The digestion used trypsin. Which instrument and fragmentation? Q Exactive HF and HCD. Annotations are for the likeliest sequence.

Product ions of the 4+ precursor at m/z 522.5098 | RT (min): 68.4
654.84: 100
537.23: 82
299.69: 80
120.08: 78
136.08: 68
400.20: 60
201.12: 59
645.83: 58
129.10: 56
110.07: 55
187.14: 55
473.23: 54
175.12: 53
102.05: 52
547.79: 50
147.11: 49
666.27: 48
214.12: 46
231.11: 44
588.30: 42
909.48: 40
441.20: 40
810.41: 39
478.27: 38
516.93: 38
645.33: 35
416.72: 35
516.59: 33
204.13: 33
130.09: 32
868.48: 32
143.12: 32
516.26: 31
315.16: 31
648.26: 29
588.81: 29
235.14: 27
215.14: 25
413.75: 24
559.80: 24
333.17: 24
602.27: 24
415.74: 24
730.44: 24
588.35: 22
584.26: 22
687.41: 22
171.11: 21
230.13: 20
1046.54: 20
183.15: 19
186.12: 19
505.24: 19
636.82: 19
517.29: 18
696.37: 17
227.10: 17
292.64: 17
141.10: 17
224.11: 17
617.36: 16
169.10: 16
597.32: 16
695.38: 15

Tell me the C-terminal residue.
Lysine (K).

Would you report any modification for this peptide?
Reportable modification: yes; oxidation on M15.

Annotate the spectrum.
  102.05 immonium E
  110.07 immonium H
  129.10 y1-H2O
  130.09 y1-NH3
  136.08 immonium Y
  147.11 y1
  186.12 y2-H2O
  204.13 y2
  235.14 a2
  315.16 y3-H2O
  333.17 y3
  400.20 b3
  441.20 internal PEVD
  473.23 y5-CH4SO
  537.23 y5
  547.79 b9 2+
  588.81 b10-NH3 2+
  597.32 b10 2+
  602.27 y6-CH4SO
  645.83 b11-H2O 2+
  648.26 y6-H2O
  654.84 b11 2+
  666.27 y6
  868.48 b7

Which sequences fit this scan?
VYHVNRVPEVDLEGM(ox)EGK, 99%

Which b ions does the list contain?
b3, b7, b9, b10 and b11.